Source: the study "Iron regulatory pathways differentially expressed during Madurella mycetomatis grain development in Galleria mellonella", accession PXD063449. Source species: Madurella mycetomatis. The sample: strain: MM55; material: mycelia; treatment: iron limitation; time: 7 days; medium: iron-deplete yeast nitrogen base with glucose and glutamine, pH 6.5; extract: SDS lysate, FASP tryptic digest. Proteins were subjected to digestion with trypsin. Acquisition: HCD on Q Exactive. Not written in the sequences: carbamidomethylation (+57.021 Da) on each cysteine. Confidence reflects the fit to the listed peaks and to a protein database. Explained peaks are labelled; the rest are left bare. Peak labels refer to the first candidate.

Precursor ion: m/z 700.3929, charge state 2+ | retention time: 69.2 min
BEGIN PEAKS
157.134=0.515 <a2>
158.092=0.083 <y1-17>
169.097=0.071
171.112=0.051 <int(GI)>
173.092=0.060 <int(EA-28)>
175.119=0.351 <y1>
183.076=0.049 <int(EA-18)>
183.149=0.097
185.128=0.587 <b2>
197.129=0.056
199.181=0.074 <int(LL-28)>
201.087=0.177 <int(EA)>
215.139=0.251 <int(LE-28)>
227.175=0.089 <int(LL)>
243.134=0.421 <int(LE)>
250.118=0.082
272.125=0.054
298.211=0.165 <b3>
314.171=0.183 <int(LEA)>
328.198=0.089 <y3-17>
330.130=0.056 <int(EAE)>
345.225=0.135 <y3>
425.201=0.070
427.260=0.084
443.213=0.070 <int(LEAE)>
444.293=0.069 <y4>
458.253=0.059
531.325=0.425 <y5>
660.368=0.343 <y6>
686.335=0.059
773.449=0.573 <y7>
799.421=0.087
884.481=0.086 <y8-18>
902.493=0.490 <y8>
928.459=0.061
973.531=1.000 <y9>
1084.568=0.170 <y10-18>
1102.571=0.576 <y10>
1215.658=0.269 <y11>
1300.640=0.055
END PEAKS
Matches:
1) ALLEAELESVGIR (0.99)
PTMs: none
Formula: C61H106N16O21
Calculated mass: 1398.7718 Da
Matched intensity: 90%
Cleavages seen: 10 of 12
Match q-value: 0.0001
From protein: Ribosome-interacting GTPase 2 (MMYC01_203648, A0A175W5G8)
Location: 153-165
Protein's organism: Madurella mycetomatis
Residues whose order the peaks leave open: A1-L2, G11-I12